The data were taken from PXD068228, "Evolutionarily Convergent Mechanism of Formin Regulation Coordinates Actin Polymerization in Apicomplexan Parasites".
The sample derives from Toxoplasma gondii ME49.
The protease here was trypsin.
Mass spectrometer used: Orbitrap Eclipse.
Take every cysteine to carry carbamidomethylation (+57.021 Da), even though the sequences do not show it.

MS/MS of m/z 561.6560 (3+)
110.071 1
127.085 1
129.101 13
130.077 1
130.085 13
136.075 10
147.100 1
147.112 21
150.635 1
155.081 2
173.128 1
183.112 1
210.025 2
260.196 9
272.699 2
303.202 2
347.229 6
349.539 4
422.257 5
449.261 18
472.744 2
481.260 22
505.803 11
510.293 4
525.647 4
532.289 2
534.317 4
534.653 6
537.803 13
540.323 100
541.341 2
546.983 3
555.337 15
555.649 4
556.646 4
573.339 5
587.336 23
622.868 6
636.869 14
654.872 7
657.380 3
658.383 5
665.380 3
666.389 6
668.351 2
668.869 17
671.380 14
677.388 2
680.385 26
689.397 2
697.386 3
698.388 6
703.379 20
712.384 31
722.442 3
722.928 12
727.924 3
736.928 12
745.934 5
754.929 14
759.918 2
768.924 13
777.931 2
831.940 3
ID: RK[Trimethyl]TVTAM[Oxidation]DIVYSLK (35%); else something unlisted (65%)
Ions assigned: {"129.101": "y1-H2O", "130.085": "y1-NH3", "136.075": "Y immonium", "147.112": "y1", "260.196": "y2", "347.229": "y3", "472.744": "b8-NH3(2+)", "481.260": "b8(2+)", "510.293": "y4", "537.803": "b9(2+)", "540.323": "p-CH4SO(3+)", "555.649": "p-H2O(3+)", "587.336": "b10(2+)", "668.869": "b11(2+)", "703.379": "b12-H2O(2+)", "712.384": "b12(2+)", "722.442": "y6", "754.929": "y13-H2O(2+)", "759.918": "b13-H2O(2+)", "768.924": "b13(2+)"}